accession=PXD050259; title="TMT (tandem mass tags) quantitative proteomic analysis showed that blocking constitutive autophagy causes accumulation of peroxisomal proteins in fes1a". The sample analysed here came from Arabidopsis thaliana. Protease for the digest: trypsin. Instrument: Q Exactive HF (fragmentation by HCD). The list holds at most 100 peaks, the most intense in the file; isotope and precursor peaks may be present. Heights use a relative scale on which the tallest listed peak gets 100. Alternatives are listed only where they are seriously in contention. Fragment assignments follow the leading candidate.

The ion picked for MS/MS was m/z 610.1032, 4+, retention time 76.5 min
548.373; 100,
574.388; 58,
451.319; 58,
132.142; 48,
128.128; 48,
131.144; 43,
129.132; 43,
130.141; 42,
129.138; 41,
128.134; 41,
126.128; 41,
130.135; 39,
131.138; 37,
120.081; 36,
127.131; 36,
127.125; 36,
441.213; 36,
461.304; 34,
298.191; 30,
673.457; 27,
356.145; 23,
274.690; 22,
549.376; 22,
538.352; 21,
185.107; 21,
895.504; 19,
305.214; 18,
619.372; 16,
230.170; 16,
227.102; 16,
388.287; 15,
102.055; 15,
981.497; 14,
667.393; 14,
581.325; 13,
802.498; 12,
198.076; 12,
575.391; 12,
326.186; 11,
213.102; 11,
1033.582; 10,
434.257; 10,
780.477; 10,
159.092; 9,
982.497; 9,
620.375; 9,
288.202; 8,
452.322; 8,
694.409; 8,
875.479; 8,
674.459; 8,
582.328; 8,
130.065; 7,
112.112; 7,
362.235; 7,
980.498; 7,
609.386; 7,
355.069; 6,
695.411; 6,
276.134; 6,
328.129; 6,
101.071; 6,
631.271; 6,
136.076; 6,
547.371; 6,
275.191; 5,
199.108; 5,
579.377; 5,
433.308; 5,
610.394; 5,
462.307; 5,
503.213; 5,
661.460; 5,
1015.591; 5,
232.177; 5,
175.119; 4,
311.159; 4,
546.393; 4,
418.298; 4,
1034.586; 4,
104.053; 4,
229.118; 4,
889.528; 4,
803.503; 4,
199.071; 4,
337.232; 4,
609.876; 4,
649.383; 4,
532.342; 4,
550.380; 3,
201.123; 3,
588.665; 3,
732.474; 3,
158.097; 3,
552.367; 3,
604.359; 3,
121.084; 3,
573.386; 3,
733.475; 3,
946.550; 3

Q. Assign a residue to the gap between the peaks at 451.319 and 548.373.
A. The peaks are 97.054 apart, matching proline (P) with residue mass 97.053.

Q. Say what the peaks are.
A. 101.07 is imm Q, 102.06 is imm E, 120.08 is imm F, 121.08 is imm F isotope, 126.13 is reporter, 127.13 is reporter, 127.13 is reporter, 128.13 is reporter, 128.13 is reporter, 129.13 is reporter, 129.14 is reporter, 130.14 is reporter, 130.14 is reporter, 131.14 is reporter, 131.14 is reporter, 132.14 is reporter, 199.11 is PE-28 internal, 201.12 is VE-28 internal, 227.10 is PE internal, 229.12 is VE internal, 274.69 is y2(2+), 275.19 is y2(2+) isotope, 276.13 is FQ internal, 305.21 is whole tag, 356.15 is PEE internal, 362.24 is b1, 433.31 is a2, 451.32 is y1, 452.32 is y1 isotope, 461.30 is b2, 462.31 is b2 isotope, 503.21 is PEEF internal, 546.39 is a3, 548.37 is y2, 549.38 is y2 isotope, 550.38 is y2 2nd isotope, 574.39 is b3, 575.39 is b3 isotope, 631.27 is PEEFQ internal, 661.46 is y3, 673.46 is b4, 674.46 is b4 isotope, 802.50 is b5, 803.50 is b5 isotope, 889.53 is b6, 946.55 is b7, 1033.58 is b8, 1034.59 is b8 isotope

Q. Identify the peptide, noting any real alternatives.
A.
1. [+304.2071]-GVLVESGSPEEFQLLPK[+304.2071] (0.99)

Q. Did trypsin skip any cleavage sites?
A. No missed sites.